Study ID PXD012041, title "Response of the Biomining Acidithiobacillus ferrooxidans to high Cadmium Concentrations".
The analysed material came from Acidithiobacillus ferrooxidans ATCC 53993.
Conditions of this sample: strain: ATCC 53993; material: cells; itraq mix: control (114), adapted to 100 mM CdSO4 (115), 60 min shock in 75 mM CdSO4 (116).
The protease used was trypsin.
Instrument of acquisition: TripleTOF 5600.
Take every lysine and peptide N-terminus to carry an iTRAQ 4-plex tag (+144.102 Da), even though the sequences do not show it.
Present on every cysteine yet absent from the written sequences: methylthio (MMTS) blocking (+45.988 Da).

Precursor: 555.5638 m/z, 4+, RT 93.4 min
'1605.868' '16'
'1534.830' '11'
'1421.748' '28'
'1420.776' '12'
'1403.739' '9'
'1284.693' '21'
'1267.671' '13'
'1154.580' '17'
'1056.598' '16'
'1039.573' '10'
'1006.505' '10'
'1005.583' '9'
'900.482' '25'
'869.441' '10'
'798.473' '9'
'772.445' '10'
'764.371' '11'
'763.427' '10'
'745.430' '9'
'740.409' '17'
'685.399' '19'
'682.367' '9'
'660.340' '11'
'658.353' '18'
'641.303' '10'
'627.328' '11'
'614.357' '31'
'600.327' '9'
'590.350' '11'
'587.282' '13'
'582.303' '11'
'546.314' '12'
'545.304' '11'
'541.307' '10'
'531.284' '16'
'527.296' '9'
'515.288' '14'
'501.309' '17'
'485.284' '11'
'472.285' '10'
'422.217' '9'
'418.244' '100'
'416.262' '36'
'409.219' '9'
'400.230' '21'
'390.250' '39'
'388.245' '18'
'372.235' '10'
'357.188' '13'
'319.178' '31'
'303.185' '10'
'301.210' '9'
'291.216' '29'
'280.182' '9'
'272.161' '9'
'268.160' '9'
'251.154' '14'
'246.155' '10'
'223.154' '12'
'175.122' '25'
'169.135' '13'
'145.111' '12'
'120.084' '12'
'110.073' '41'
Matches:
#1 SSVPVALHLDRGANLEAAVR (99%)
Modifications: only the fixed ones | Theoretical neutral mass: 2218.2304 Da | Precursor error: -1.9 ppm | Backbone bonds with an ion: 13 of 19 | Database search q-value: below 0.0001 | Organism: Acidithiobacillus ferrooxidans | Precursor neutral mass: 2218.226 Da | Order not shown by the fragments: S1-S2, L9-D10, G12-A13, N14-L15, A17-V19
Peak labels: 110.073 is H immonium, 175.122 is y1, 319.178 is b2, 390.250 is a3, 400.230 is b3-H2O, 416.262 is y4, 418.244 is b3, 515.288 is b4, 527.296 is y5-H2O, 545.304 is y5, 614.357 is b5, 682.367 is b19^3, 685.399 is b6, 740.409 is p^3, 772.445 is y7, 798.473 is b7, 900.482 is y9, 1039.573 is y10-NH3, 1056.598 is y10, 1154.580 is y11-NH3, 1267.671 is y12-NH3, 1284.693 is y12, 1403.739 is y13-H2O, 1421.748 is y13, 1534.830 is y14, 1605.868 is y15